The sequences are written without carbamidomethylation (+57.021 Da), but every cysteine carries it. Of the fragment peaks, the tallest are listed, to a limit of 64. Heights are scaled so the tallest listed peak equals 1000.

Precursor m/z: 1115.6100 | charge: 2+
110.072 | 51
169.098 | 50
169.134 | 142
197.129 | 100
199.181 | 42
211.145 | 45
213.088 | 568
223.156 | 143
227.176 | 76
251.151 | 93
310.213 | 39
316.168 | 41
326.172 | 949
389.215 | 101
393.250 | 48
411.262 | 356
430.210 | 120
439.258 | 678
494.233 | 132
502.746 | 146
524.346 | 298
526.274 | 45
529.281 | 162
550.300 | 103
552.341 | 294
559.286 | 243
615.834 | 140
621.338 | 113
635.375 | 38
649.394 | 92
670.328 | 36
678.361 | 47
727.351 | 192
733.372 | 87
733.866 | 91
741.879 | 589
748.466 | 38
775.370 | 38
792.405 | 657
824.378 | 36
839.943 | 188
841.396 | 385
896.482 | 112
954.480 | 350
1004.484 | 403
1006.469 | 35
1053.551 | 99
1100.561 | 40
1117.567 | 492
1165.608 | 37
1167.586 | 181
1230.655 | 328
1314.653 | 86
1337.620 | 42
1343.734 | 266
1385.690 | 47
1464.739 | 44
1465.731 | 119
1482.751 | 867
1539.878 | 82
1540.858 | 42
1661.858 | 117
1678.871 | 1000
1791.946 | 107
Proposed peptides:
* PDLILPVPAFNVINGGSHAGNK (99%)
Modifications: none; Formula: C101H160N28O29; Calculated monoisotopic mass: 2229.1906 Da; Mass error: +6.7 ppm; Share of listed intensity explained: 70%; Bonds covered: 16 of 21; Organism: Homo sapiens; Neutral mass: 2229.205 Da
Explained peaks:
110.072 | 51 <immonium H>
169.098 | 50 <int PA>
169.134 | 142 <int PV-CO>
197.129 | 100 <int PV>
199.181 | 42 <int LI-CO>
211.145 | 45 <int LP>
213.088 | 568 <b2>
223.156 | 143 <n/a>
227.176 | 76 <int LI>
251.151 | 93 <n/a>
310.213 | 39 <int LPV>
316.168 | 41 <int PAF>
326.172 | 949 <b3>
389.215 | 101 <y4>
393.250 | 48 <n/a>
411.262 | 356 <a4>
430.210 | 120 <int PAFN>
439.258 | 678 <b4>
494.233 | 132 <n/a>
502.746 | 146 <n/a>
524.346 | 298 <a5>
526.274 | 45 <y5>
529.281 | 162 <int PAFNV>
550.300 | 103 <n/a>
552.341 | 294 <b5>
559.286 | 243 <n/a>
615.834 | 140 <n/a>
621.338 | 113 <n/a>
635.375 | 38 <n/a>
649.394 | 92 <b6>
670.328 | 36 <y7>
678.361 | 47 <n/a>
727.351 | 192 <y8>
733.372 | 87 <y15-NH3++>
733.866 | 91 <n/a>
741.879 | 589 <y15++>
748.466 | 38 <b7>
775.370 | 38 <n/a>
792.405 | 657 <n/a>
824.378 | 36 <n/a>
839.943 | 188 <y17++>
841.396 | 385 <y9>
896.482 | 112 <y18++>
954.480 | 350 <y10>
1004.484 | 403 <n/a>
1006.469 | 35 <n/a>
1053.551 | 99 <y11>
1100.561 | 40 <n/a>
1117.567 | 492 <n/a>
1165.608 | 37 <n/a>
1167.586 | 181 <y12>
1230.655 | 328 <n/a>
1314.653 | 86 <y13>
1337.620 | 42 <n/a>
1343.734 | 266 <n/a>
1385.690 | 47 <y14>
1464.739 | 44 <y15-H2O>
1465.731 | 119 <y15-NH3>
1482.751 | 867 <y15>
1539.878 | 82 <n/a>
1540.858 | 42 <n/a>
1661.858 | 117 <y17-NH3>
1678.871 | 1000 <y17>
1791.946 | 107 <y18>

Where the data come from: Sample source (organism): Homo sapiens. The peptide ions were fragmented by HCD.